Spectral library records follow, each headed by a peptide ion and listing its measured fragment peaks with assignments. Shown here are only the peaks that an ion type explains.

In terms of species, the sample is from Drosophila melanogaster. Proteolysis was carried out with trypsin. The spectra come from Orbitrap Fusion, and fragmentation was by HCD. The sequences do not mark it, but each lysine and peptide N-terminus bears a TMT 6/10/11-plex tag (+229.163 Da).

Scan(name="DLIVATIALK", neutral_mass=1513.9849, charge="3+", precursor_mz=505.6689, msms=[(157.134, 61, "internal IA-CO"), (185.128, 34, "internal IA"), (187.144, 103, "internal TI-CO"), (215.139, 36, "internal TI"), (230.170, 195, "cleaved tag"), (345.197, 136, "b1"), (376.275, 803, "y1"), (430.286, 73, "a2"), (458.281, 403, "b2"), (489.359, 792, "y2"), (543.370, 84, "a3"), (560.397, 932, "y3"), (571.365, 999, "b3"), (642.439, 35, "a4"), (670.433, 619, "b4"), (673.480, 125, "y4"), (741.471, 399, "b5"), (774.529, 53, "y5"), (814.524, 26, "a6"), (824.508, 432, "b6-H2O"), (842.518, 235, "b6"), (843.521, 236, "b6+i")])
ID confidence: confident